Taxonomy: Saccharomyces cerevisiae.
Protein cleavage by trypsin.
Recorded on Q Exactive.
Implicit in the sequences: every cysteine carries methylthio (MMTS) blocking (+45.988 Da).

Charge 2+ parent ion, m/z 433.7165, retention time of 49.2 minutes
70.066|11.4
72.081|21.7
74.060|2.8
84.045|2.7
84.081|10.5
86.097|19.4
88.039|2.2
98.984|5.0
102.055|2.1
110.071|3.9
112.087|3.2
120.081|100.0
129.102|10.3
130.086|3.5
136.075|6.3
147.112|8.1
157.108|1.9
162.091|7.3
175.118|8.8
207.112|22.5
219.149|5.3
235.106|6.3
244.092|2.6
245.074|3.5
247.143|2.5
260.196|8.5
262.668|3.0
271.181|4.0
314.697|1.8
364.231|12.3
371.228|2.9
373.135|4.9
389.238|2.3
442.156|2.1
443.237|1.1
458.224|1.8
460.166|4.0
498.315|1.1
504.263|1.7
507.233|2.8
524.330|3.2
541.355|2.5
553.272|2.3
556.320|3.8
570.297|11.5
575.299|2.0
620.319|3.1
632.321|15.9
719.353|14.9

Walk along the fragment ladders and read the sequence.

With m/z 433.7165 and charge 2+, the precursor has a neutral mass of 865.418 Da.

Beginning at water plus a proton (19.018), read the y ions from the C-terminus:
y1 147.112: +128.094 = K
y2 260.196: +113.084 = L/I
y3 389.238: +129.042 = E
y4 504.263: +115.025 = D
y5 575.299: +71.036 = A
y6 632.321: +57.022 = G
y7 719.353: +87.032 = S
Interval from the last y ion to the full peptide (MH+): 147.07 = F

The peptide comes out as FSGADEIK, calculated mass 865.418 Da. Telling L from I takes more than these masses.

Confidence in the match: very strong, 99%
Assignments: imm(E-18) 84.045; imm(K-17) 84.081; imm(L/I) 86.097; imm(D) 88.039; imm(E) 102.055; imm(F) 120.081; y1-18 129.102; y1-17 130.086; y1 147.112; a2 207.112; b2 235.106; internal GAD 244.092; internal DE 245.074; y2 260.196; y3-18 371.228; internal GADE 373.135; y3 389.238; y4 504.263; y5 575.299; y6 632.321; y7 719.353